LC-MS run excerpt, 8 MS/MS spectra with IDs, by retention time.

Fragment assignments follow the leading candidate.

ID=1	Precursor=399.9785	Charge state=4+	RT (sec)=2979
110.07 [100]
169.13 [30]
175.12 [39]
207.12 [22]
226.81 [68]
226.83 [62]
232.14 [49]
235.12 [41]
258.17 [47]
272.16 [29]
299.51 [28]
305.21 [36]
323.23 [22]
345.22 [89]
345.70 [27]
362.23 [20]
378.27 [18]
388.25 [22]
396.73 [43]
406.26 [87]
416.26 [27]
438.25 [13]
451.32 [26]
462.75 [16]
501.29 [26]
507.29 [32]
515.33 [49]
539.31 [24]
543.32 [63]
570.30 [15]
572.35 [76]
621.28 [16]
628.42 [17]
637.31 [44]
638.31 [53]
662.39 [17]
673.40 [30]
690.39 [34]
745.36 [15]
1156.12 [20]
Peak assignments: {"imm(H)": 110.07, "y3": 345.22, "b1": 406.26, "y6": 572.35, "b2": 543.32, "y2": 232.14, "y5": 515.33, "y5²⁺": 258.17, "y8-H2O²⁺": 396.73, "internal PH": 235.12, "y1": 175.12, "cleaved tag": 305.21, "b3": 690.39, "y7": 673.40, "b2²⁺": 272.16, "b3²⁺": 345.70, "internal PH-CO": 207.12, "a1": 378.27, "a3": 662.39, "b5²⁺": 462.75, "b8²⁺": 570.30}
Leading candidate: (tmtpro)-THFPHTGGLLGR, probability 99%

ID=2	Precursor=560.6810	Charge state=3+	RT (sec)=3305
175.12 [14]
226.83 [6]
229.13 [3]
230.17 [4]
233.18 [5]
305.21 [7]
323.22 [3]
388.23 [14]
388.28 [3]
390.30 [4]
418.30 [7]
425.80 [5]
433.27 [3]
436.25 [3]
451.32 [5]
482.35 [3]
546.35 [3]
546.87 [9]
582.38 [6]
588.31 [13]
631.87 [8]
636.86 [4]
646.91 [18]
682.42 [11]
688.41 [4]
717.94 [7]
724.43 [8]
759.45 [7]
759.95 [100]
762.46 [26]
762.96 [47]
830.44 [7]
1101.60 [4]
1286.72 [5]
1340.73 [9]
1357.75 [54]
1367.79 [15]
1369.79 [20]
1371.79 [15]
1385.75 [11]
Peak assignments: {"b6²⁺": 646.91, "y1": 175.12, "y4": 388.23, "y6": 588.31, "b7²⁺": 682.42, "b4²⁺": 546.87, "y9²⁺": 631.87, "b1": 418.30, "y8": 830.44, "b8²⁺": 717.94, "cleaved tag": 305.21, "b5²⁺": 582.38, "b2²⁺": 425.80, "a1": 390.30, "b3²⁺": 482.35, "y2-NH3": 229.13}
Leading candidate: (tmtpro)-IK(tmtpro)LEAEAAAR, probability 99%

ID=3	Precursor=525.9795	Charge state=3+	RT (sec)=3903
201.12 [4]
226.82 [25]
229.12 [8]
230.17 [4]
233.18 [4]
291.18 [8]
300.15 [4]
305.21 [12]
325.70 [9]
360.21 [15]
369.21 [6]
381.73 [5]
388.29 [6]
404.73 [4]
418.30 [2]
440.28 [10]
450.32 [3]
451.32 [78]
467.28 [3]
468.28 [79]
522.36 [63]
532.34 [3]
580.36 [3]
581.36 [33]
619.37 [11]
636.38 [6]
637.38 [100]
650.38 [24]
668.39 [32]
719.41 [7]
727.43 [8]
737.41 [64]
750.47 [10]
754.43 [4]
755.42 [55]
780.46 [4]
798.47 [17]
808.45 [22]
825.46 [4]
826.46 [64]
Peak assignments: {"y3": 637.38, "b1": 468.28, "y1": 451.32, "b5": 826.46, "b4-H2O": 737.41, "y2": 522.36, "b4": 755.42, "b2": 581.36, "b3": 668.39, "b3-H2O": 650.38, "b5-H2O": 808.45, "a5": 798.47, "cleaved tag": 305.21, "y3-H2O": 619.37, "y4": 750.47, "a1": 440.28, "internal ID": 229.12, "a4": 727.43, "internal LS": 201.12, "internal AID": 300.15}
Leading candidate: (tmtpro)-YLSSAIDAK(tmtpro), probability 99%

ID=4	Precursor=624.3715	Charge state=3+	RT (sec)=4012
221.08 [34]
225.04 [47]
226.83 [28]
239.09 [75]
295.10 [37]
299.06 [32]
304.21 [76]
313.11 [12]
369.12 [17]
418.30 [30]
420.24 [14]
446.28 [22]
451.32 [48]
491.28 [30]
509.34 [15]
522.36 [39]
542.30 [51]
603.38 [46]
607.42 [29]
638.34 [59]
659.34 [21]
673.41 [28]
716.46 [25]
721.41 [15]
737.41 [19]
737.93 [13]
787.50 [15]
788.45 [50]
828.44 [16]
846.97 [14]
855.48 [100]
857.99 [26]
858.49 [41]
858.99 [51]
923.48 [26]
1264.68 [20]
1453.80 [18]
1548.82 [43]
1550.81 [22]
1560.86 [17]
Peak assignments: {"y2²⁺": 304.21, "b1": 418.30, "y2": 607.42, "b6": 923.48, "b9": 1264.68, "y10": 1453.80, "b4": 721.41}
Leading candidate: (tmtpro)-IESSMAIIDK(tmtpro)R, probability 90%

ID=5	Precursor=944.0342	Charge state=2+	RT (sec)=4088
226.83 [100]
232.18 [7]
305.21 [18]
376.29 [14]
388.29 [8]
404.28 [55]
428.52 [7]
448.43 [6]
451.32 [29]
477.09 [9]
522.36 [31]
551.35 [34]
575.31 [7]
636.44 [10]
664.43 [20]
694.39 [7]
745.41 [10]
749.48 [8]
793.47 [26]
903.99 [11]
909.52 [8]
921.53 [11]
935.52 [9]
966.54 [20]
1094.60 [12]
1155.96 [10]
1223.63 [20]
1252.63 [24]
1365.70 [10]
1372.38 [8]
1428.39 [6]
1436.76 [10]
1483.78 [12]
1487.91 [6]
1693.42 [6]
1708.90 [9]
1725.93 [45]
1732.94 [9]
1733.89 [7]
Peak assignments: {"b1": 404.28, "b2": 551.35, "y2": 522.36, "y1": 451.32, "b4": 793.47, "b8": 1252.63, "b3": 664.43, "y6": 966.54, "y8": 1223.63, "cleaved tag": 305.21, "a1": 376.29, "y10": 1483.78, "y7": 1094.60, "b5": 921.53, "a3": 636.44, "b10": 1436.76, "b9": 1365.70, "precursor-NH3²⁺": 935.52, "y4": 749.48, "y5": 909.52}
Leading candidate: (tmtpro)-VFIEQGC(cam)NIAK(tmtpro), probability 99%

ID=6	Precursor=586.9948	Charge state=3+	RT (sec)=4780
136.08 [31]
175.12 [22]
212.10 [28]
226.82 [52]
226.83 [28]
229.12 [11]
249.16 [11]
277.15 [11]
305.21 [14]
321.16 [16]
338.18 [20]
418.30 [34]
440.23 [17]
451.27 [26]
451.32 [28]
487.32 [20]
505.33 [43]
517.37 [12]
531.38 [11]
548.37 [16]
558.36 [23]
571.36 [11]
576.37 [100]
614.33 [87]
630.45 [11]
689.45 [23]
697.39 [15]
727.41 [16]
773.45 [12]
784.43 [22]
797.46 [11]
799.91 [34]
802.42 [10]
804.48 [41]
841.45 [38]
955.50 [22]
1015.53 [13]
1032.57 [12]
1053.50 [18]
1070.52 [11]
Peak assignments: {"b3": 576.37, "y4": 614.33, "b2": 505.33, "b5": 804.48, "y7": 841.45, "b1": 418.30, "imm(Y)": 136.08, "y3": 451.27, "b3-H2O": 558.36, "b4": 689.45, "y8": 955.50, "y6": 784.43, "y1": 175.12, "y2": 338.18, "b2-H2O": 487.32, "y9-NH3": 1053.50, "y2-NH3": 321.16, "y5": 727.41, "a3": 548.37, "cleaved tag": 305.21, "b8-NH3": 1015.53, "b8": 1032.57, "internal IY-CO": 249.16, "internal IY": 277.15, "y9": 1070.52, "internal LD": 229.12}
Leading candidate: (tmtpro)-LSALDNGGIYLYR, probability 99%

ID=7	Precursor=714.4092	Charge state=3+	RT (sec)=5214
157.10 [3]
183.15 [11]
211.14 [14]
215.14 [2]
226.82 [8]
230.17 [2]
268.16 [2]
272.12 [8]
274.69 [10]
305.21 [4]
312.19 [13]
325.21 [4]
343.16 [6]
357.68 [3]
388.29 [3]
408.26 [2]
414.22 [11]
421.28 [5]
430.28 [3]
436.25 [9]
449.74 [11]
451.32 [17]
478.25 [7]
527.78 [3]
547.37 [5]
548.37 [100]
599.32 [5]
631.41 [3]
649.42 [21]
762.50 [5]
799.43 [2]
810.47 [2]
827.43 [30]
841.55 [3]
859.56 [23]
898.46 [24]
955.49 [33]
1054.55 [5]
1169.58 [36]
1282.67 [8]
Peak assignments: {"y2": 548.37, "b8": 1169.58, "b6": 955.49, "b4": 827.43, "b5": 898.46, "y5": 859.56, "y3": 649.42, "y1": 451.32, "internal LP": 211.14, "internal PLT": 312.19, "internal LP-CO": 183.15, "y2²⁺": 274.69, "b1": 436.25, "b9": 1282.67, "internal GVD": 272.12, "internal AGVD": 343.16, "b2": 599.32, "y5-H2O²⁺": 421.28, "y4": 762.50, "b7": 1054.55, "y3²⁺": 325.21, "cleaved tag": 305.21, "y5²⁺": 430.28, "internal GV": 157.10, "y5-H2O": 841.55, "y3-H2O": 631.41, "a4": 799.43, "a1": 408.26, "internal LT": 215.14}
Leading candidate: (tmtpro)-MYDLAGVDLPLTPK(tmtpro), probability 99%

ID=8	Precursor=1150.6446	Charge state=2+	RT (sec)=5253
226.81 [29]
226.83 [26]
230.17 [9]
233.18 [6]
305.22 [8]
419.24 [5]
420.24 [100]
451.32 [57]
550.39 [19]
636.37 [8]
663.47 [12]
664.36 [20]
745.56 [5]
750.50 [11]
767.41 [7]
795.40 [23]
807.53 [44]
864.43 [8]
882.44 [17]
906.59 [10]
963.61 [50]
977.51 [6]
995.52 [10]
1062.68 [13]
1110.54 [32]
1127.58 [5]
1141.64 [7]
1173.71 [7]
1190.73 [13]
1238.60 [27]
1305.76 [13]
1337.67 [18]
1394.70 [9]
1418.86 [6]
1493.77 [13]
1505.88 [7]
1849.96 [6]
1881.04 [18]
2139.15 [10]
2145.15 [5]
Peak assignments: {"b1": 420.24, "y1": 451.32, "y7": 963.61, "y5": 807.53, "b7": 1110.54, "b8": 1238.60, "b4": 795.40, "b3": 664.36, "y2": 550.39, "y15": 1881.04, "b9": 1337.67, "b5": 882.44, "y10": 1305.76, "y9": 1190.73, "y8": 1062.68, "b11": 1493.77, "y3": 663.47, "y4": 750.50, "y6": 906.59, "b6": 995.52, "b10": 1394.70, "a3": 636.37, "b5-H2O": 864.43, "cleaved tag": 305.22, "a4": 767.41, "y9-NH3": 1173.71, "precursor-H2O²⁺": 1141.64, "y12": 1505.88, "y11": 1418.86, "b6-H2O": 977.51, "b15": 1849.96}
Leading candidate: (tmtpro)-DPFMSIDQVGVGSLVK(tmtpro), probability 99%

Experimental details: Source organism: Bdellovibrio bacteriovorus HD100. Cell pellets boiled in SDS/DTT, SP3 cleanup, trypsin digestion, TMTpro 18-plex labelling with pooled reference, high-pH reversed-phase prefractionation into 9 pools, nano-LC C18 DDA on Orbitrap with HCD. Sample conditions: strain: HD100 and K-12 MG1655; material: cell pellet; genotype: wild type; medium: Ca/HEPES buffer. Proteolysis: trypsin. Data were collected on Orbitrap Fusion Lumos.